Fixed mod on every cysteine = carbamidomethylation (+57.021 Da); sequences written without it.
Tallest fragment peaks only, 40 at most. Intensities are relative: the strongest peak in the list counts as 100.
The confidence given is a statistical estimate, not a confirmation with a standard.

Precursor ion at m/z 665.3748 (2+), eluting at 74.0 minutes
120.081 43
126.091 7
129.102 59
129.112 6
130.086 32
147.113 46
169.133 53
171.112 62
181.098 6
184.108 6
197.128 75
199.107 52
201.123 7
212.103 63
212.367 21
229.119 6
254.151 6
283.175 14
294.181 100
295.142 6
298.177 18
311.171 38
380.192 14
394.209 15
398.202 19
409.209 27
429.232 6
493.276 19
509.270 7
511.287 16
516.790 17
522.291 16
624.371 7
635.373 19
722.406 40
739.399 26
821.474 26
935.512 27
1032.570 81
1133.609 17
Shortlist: unidentified
Measured neutral mass: 1328.735 Da

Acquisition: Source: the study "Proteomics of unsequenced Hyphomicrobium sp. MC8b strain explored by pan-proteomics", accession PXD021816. In terms of species, the sample is from Hyphomicrobium sp. MC8b. Differential label-free shotgun proteomics of the unsequenced dichloromethane-degrading bacterium Hyphomicrobium sp. MC8b grown with dichloromethane or methanol as sole carbon source (five biological replicates each in the study), searched against a pan-proteome database of 13 Hyphomicrobium genomes. The aim was to identify proteins needed for dichloromethane degradation, notably the DcmA dehalogenase. The sample: strain: MC8b; material: cells; medium: mineral minimal medium; time: exponential phase; genome: PRJEB40967. Proteolysis was carried out with trypsin. Run on Q Exactive HF.